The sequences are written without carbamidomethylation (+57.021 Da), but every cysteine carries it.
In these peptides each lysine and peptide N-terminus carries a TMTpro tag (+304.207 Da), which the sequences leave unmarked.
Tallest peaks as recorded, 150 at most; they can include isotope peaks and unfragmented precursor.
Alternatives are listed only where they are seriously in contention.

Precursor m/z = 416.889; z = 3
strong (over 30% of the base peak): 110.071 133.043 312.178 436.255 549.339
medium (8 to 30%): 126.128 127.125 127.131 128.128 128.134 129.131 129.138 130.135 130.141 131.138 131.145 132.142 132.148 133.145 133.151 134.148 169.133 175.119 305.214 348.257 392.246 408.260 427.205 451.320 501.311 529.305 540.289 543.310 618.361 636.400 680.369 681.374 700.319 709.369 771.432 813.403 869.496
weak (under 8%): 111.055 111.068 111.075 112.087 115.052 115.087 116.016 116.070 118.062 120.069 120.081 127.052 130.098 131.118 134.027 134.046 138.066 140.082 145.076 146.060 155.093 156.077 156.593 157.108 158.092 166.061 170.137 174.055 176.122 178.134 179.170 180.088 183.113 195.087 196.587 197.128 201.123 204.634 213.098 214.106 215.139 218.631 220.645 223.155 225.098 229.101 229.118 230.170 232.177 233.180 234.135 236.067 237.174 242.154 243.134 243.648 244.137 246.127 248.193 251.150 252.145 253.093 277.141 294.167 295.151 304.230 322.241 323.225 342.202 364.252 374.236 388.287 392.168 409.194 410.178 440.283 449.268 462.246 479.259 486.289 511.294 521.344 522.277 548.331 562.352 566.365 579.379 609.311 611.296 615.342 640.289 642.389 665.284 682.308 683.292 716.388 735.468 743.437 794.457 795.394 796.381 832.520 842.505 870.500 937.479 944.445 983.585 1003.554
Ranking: {"MLCLDHR": 0.99}
Modified residues: only the fixed ones
Formula: C46[13C]7H90N14[15N]2O14S2
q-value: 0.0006
Organism: Rattus norvegicus
Neutral mass: 1247.645 Da
Interpreted peaks: 110.071 H immonium; 111.075 H immonium iso1; 112.087 R-NH3 immonium; 126.128 reporter ion; 127.125 reporter ion; 127.131 reporter ion; 128.128 reporter ion; 128.134 reporter ion; 129.131 reporter ion; 129.138 reporter ion; 130.135 reporter ion; 130.141 reporter ion; 131.138 reporter ion; 131.145 reporter ion; 132.142 reporter ion; 132.148 reporter ion; 133.043 C(cam) immonium; 133.145 reporter ion; 133.151 reporter ion; 134.148 reporter ion; 156.593 y2++; 157.108 y1-H2O+; 158.092 y1-NH3+; 175.119 y1+; 176.122 y1+ iso1; 201.123 int(LD-CO); 214.106 y3++; 225.098 int(DH-CO); 229.118 int(LD); 253.093 int(DH); 294.167 y2-H2O+; 295.151 y2-NH3+; 305.214 intact tag; 312.178 y2+; 408.260 a1+; 409.194 y3-H2O+; 410.178 y3-NH3+; 427.205 y3+; 436.255 b1+; 521.344 a2+; 522.277 y4-H2O+; 540.289 y4+; 549.339 b2+; 682.308 y5-H2O+; 683.292 y5-NH3+; 700.319 y5+; 709.369 b3+; 795.394 y6-H2O+; 796.381 y6-NH3+; 813.403 y6+; 937.479 b5+

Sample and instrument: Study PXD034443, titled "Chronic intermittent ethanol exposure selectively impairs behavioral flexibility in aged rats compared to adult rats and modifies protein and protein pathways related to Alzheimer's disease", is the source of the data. Species sampled: Rattus norvegicus. Conditions of this sample: material: hippocampus; time: young adult (8 weeks old at start); tmt mix: ethanol gavage and water gavage rats; fraction: 8. Digestion enzyme: trypsin. Mass spectrometer used: Q Exactive HF.